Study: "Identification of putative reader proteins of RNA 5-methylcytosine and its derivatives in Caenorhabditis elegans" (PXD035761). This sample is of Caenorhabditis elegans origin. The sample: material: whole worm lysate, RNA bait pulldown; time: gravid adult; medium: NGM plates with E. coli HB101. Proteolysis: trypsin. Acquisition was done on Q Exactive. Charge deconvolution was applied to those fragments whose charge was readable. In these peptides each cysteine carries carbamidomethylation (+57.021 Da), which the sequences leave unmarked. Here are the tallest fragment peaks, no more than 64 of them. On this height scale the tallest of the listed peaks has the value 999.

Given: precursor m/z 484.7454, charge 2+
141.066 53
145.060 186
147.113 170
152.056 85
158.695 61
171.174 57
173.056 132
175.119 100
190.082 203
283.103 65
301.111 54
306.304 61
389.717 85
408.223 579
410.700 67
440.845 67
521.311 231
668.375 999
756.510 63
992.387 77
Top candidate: DGQFLGGFK
Estimated confidence: 0.99
Alternative assignments: -
Theoretical neutral mass: 967.4763 Da; Mass error: -0.1 ppm; Matched intensity: 71%; Bonds covered: 5 of 8; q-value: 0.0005; Protein: RRM domain-containing protein (rbd-1, Q9XU67); Protein positions: 230-238; Precursor neutral mass: 967.476 Da; Stretches of unproven order: D1-G2, G6-F8
Explained peaks: 147.11 (y1), 408.22 (y4), 521.31 (y5), 668.38 (y6), 173.06 (b2), 301.11 (b3), 283.10 (b3-H2O), 145.06 (a2)